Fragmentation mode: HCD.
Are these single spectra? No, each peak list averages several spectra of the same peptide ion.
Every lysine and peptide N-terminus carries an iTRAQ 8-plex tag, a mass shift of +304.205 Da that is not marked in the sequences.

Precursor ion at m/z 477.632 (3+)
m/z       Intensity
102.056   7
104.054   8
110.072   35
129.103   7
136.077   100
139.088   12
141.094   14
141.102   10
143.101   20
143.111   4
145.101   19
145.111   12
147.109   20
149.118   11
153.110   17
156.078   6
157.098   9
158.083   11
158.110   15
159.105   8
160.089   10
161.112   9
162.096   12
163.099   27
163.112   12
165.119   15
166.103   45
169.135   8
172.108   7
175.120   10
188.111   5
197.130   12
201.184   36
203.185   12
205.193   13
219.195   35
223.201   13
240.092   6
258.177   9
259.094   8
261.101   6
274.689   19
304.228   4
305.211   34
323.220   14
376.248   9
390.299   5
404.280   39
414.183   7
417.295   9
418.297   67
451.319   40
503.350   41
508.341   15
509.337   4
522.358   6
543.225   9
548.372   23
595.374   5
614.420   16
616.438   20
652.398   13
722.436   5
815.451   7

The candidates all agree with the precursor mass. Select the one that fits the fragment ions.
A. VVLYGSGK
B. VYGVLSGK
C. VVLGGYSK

VVLYGSGK, listed as A.

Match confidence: 99%
Peaks accounted for:
imm. Y: 136.077
whole tag: 305.211
b1: 404.280
y1: 451.319
b2: 503.350
y2: 508.341
y2+i: 509.337
y3: 595.374
b3: 616.438
y4: 652.398
y5: 815.451